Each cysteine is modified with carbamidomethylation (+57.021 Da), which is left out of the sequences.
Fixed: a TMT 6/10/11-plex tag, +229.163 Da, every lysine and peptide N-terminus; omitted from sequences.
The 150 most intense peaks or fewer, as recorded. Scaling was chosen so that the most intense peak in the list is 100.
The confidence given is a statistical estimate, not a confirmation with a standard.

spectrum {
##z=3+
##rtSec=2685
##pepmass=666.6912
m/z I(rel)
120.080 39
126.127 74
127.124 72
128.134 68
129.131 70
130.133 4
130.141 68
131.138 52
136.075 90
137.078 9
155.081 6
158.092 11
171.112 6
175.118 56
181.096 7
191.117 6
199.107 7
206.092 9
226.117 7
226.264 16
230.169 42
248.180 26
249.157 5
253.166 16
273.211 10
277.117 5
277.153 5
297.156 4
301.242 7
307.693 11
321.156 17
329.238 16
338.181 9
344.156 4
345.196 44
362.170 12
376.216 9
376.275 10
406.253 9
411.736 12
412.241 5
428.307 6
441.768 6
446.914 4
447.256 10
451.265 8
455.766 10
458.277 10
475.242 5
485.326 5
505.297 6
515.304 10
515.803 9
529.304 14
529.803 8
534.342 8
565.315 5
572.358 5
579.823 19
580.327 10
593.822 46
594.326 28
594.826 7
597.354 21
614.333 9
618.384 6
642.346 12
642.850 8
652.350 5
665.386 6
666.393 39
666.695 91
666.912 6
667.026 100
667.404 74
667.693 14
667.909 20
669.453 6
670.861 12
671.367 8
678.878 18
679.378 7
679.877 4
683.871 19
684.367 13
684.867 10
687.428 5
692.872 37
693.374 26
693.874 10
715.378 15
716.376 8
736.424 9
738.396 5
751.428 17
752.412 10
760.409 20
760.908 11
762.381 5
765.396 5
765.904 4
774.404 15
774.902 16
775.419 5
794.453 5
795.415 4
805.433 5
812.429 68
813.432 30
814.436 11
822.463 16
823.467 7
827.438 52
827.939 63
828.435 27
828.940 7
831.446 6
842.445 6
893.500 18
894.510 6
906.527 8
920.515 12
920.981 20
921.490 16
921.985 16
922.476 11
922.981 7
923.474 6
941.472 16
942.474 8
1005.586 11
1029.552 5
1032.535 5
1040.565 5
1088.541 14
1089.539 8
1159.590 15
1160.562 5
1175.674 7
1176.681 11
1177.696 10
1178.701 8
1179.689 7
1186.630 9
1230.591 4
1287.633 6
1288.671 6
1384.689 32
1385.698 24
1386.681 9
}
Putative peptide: DIRPGAAFEPTYIYR (near certain, 99%)
Monoisotopic mass: 1997.0574 Da | Mass error: -2.8 ppm | Share of listed intensity explained: 72% | Cleavages seen: 14 of 14 | Protein: Ubiquitin carboxyl-terminal hydrolase 10 (USP10, Q14694) | Protein positions: 492-506 | Residues whose order the peaks leave open: none
Assignments: 175.118: y1, 338.181: y2, 451.265: y3, 614.333: y4, 715.378: y5, 812.429: y6, 941.472: y7, 1088.541: y8, 1159.590: y9, 1230.591: y10, 1287.633: y11, 1384.689: y12, 827.438: y14++, 345.196: b1, 458.277: b2, 307.693: b3++, 455.766: b7++, 529.304: b8++, 1186.630: b9, 593.822: b9++, 642.346: b10++, 692.872: b11++, 774.404: b12++, 158.092: y1-NH3, 321.156: y2-NH3, 795.415: y6-NH3, 762.381: y13-NH3++, 597.354: b3-NH3, 751.428: b5-NH3, 376.216: b5-NH3++, 822.463: b6-NH3, 411.736: b6-NH3++, 893.500: b7-NH3, 447.256: b7-NH3++, 1040.565: b8-NH3, 683.871: b11-H2O++, 765.396: b12-H2O++, 666.695: p+++, 155.081: internal-PG, 171.112: internal-PT-CO, 181.096: internal-PT-H2O, 199.107: internal-PT, 226.117: internal-PGA, 249.157: internal-YI-CO, 277.117: internal-FE, 277.153: internal-YI, 297.156: internal-PGAA, 362.170: internal-PTY, 120.080: F immonium, 136.075: Y immonium, 230.169: intact tag, 126.127: reporter, 127.124: reporter, 128.134: reporter, 129.131: reporter, 130.133: reporter, 130.141: reporter, 131.138: reporter, 137.078: Y immonium isotope, 412.241: b6-NH3++ isotope, 529.803: b8++ isotope, 594.326: b9++ isotope, 594.826: b9++ 2nd isotope, 642.850: b10++ isotope, 667.026: p+++ isotope, 684.367: b11-H2O++ isotope, 684.867: b11-H2O++ 2nd isotope, 693.374: b11++ isotope, 693.874: b11++ 2nd isotope, 716.376: y5 isotope, 765.904: b12-H2O++ isotope, 774.902: b12++ isotope, 813.432: y6 isotope, 814.436: y6 2nd isotope, 823.467: b6-NH3 isotope, 827.939: y14++ isotope, 828.435: y14++ 2nd isotope, 828.940: y14++ 3rd isotope, 894.510: b7-NH3 isotope, 942.474: y7 isotope, 1089.539: y8 isotope, 1385.698: y12 isotope

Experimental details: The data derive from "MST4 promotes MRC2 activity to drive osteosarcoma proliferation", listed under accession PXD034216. The sample was prepared from Homo sapiens. The sample: strain: SaOS-2; material: osteosarcoma cells; tmt mix: MST4 overexpression and empty vector control, three replicates each. Proteolysis: trypsin. Fragmentation by HCD; spectra measured on Orbitrap Fusion.